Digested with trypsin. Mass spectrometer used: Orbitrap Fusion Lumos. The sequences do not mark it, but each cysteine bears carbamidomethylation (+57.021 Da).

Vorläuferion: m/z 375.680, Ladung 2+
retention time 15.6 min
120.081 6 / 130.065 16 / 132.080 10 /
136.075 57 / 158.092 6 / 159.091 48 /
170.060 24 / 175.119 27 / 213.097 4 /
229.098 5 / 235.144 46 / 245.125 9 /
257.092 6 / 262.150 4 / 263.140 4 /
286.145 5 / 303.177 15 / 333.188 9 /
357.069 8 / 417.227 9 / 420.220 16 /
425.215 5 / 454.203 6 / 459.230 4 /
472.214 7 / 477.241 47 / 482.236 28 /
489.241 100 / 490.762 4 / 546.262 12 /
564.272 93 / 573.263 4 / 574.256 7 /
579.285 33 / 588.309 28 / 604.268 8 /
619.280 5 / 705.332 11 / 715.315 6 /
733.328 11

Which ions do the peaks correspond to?
y1 +R = 175.119 | y3 +SY = 425.215 | y4 +G = 482.236 | y5 +P = 579.285 | y1-NH3 = 158.092 | y6-NH3 = 619.280 | immonium Y = 136.075

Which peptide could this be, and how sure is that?
GGGPGSYR
P(correct): 98%

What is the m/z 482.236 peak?
The identity of the m/z 482.236 peak is y4: the last 4 residues (GSYR), charge 1+.

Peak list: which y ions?
y1, y3, y4 and y5.

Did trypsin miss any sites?
No missed cleavages.